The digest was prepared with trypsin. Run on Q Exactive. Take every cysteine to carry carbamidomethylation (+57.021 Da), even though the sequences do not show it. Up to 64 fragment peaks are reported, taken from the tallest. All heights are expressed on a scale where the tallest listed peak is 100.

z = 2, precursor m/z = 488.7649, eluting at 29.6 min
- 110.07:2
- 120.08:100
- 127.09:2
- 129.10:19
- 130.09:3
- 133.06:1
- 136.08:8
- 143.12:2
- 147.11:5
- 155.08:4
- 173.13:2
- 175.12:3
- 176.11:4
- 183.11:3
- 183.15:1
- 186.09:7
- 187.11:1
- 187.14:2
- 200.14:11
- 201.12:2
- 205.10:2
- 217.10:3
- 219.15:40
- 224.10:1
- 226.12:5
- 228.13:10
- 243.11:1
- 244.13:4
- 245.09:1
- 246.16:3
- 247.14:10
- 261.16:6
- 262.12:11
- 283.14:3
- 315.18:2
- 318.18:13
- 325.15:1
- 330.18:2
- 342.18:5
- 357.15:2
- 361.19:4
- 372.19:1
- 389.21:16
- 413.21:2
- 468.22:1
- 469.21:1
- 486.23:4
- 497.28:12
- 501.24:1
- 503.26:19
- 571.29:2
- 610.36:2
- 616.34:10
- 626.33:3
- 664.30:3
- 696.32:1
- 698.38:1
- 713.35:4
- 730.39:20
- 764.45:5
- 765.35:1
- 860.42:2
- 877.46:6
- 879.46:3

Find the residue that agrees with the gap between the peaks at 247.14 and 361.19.
A gap of 114.05 fits asparagine (N), residue mass 114.04.

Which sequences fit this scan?
1. VFNINAGNK 99%

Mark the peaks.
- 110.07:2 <unknown>
- 120.08:100 <Imm-F>
- 127.09:2 <unknown>
- 129.10:19 <y1-H2O>
- 130.09:3 <y1-NH3>
- 133.06:1 <unknown>
- 136.08:8 <unknown>
- 143.12:2 <unknown>
- 147.11:5 <y1>
- 155.08:4 <unknown>
- 173.13:2 <unknown>
- 175.12:3 <unknown>
- 176.11:4 <unknown>
- 183.11:3 <unknown>
- 183.15:1 <unknown>
- 186.09:7 <internal NA>
- 187.11:1 <unknown>
- 187.14:2 <unknown>
- 200.14:11 <internal NI-CO>
- 201.12:2 <unknown>
- 205.10:2 <unknown>
- 217.10:3 <unknown>
- 219.15:40 <a2>
- 224.10:1 <unknown>
- 226.12:5 <unknown>
- 228.13:10 <internal NI>
- 243.11:1 <internal NAG>
- 244.13:4 <y2-NH3>
- 245.09:1 <unknown>
- 246.16:3 <unknown>
- 247.14:10 <b2>
- 261.16:6 <y2>
- 262.12:11 <internal FN>
- 283.14:3 <unknown>
- 315.18:2 <unknown>
- 318.18:13 <y3>
- 325.15:1 <unknown>
- 330.18:2 <unknown>
- 342.18:5 <internal NIN>
- 357.15:2 <internal NAGN>
- 361.19:4 <b3>
- 372.19:1 <y4-NH3>
- 389.21:16 <y4>
- 413.21:2 <internal NINA>
- 468.22:1 <unknown>
- 469.21:1 <unknown>
- 486.23:4 <y5-NH3>
- 497.28:12 <unknown>
- 501.24:1 <unknown>
- 503.26:19 <y5>
- 571.29:2 <b5-NH3>
- 610.36:2 <unknown>
- 616.34:10 <y6>
- 626.33:3 <unknown>
- 664.30:3 <unknown>
- 696.32:1 <unknown>
- 698.38:1 <unknown>
- 713.35:4 <y7-NH3>
- 730.39:20 <y7>
- 764.45:5 <unknown>
- 765.35:1 <unknown>
- 860.42:2 <y8-NH3>
- 877.46:6 <y8>
- 879.46:3 <unknown>

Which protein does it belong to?
Long-chain-fatty-acid--CoA ligase (TPE_2471, S5ZWY0, Treponema pedis), residues 316 to 324.